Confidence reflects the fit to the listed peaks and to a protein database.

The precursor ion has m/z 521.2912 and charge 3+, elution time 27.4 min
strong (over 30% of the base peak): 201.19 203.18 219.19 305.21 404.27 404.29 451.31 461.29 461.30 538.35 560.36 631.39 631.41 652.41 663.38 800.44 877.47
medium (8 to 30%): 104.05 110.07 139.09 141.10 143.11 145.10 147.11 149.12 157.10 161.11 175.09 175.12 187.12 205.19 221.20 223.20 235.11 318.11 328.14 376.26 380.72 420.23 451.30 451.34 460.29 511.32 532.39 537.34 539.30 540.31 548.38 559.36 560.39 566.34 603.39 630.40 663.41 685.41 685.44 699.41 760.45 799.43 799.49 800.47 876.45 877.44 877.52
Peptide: (itraq8)-VGVAMDFSK(itraq8), probability 99%
Modifications: an iTRAQ 8-plex tag on the N-terminus and an iTRAQ 8-plex tag on K9
Theoretical neutral mass: 1560.8795 Da
Error: -17.7 ppm
Explained intensity: 35%
Bonds covered: 8 of 8
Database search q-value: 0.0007
Protein: UspA domain-containing protein (Ahy_A04g019444, A0A445DFY6)
Residues: 7-15
Neutral mass: 1560.852 Da
Residues the ladder does not order: none
Peak annotations: y2 = 538.35, y1 = 451.31, b3 = 560.36, b2 = 461.30, b1 = 404.29, b4 = 631.41, tag ion = 305.21, b6 = 877.47, y4 = 800.44, internal AMD = 318.11, y3 = 685.41, imm(M) = 104.05

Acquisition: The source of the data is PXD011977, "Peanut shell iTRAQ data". The sample originates from Arachis hypogaea. Proteomic identification and quantitation of peanut shells under different treatment conditions. Samples were iTRAQ-labelled, pooled into two multiplexed sets, and each set was separated into high-pH reversed-phase fractions analysed by LC-MS/MS. The sample: run type: fraction series; material: shell; extract: high-pH reversed-phase peptide fraction; itraq channels: mixed treatment conditions. Digestion of the proteins employed trypsin. Measured on TripleTOF 5600.